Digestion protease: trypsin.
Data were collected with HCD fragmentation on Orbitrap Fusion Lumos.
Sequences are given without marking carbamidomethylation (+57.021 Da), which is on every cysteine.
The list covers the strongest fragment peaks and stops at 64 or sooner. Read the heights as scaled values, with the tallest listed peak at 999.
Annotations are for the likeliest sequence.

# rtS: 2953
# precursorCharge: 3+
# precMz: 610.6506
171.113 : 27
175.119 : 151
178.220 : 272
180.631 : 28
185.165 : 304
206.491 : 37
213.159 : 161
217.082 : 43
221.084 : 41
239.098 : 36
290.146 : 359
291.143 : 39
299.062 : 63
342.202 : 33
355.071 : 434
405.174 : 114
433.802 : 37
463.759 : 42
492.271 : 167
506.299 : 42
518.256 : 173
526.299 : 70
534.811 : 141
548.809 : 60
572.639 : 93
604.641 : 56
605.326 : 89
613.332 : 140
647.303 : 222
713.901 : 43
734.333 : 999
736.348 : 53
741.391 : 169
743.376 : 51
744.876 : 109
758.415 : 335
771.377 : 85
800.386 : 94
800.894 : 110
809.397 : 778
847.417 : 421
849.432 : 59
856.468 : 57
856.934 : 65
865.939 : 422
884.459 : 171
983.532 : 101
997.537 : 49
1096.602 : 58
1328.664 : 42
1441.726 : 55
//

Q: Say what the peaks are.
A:
175.12	y1 +R
290.15	y2 +D
405.17	y3 +D
518.26	y4 +L
647.30	y5 +E
734.33	y6 +S
847.42	y7 +L
744.88	y11++
809.40	y12++ +E
865.94	y13++ +L
213.16	b2 +VL
342.20	b3 +E
613.33	b5 +RD
741.39	b6 +Q
983.53	b7 +K(+114.04)
492.27	b7++
1096.60	b8 +L
548.81	b8++
800.39	y12-H2O++
856.93	y13-H2O++
185.17	a2
604.64	prec-H2O+++
217.08	internal-SE
800.89	y12-H2O++ M+1

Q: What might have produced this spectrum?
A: VLERDQK(+114.04)LSELDDR, probability 99%

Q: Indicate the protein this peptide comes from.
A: Vesicle-associated membrane protein 1 (VAMP1, P23763), residues 55 to 68; the same sequence is also encoded elsewhere (other genes: 2).

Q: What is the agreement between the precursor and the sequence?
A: Calculated m/z 610.6499 implies an error of +1.1 ppm.